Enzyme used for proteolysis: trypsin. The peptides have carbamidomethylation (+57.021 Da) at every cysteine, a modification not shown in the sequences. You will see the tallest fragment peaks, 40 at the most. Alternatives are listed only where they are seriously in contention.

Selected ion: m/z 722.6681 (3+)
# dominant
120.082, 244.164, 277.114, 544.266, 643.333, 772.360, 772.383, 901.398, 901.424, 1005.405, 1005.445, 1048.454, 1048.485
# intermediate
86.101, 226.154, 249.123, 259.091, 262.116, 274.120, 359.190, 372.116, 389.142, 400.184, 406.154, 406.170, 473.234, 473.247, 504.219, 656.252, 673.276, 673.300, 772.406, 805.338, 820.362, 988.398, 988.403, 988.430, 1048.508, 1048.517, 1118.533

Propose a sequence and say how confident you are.
WSDLGNFNALFEEVANDPK
Posterior probability: 0.99

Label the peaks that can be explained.
244.164 = y2 +PK; 359.190 = y3 +D; 473.234 = y4 +N; 544.266 = y5 +A; 643.333 = y6 +V; 772.383 = y7 +E; 901.424 = y8 +E; 1048.485 = y9 +F; 274.120 = b2 +WS; 389.142 = b3 +D; 673.300 = b6 +LGN; 820.362 = b7 +F; 1005.445 = b9 +NA; 1118.533 = b10 +L; 226.154 = y2-H2O; 988.403 = b9-NH3; 259.091 = int(EE); 262.116 = int(NF); 400.184 = int(DLGN); 120.082 = F immonium

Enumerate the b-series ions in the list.
b2, b3, b6, b7, b9 and b10.

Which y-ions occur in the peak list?
y2, y3, y4, y5, y6, y7, y8 and y9.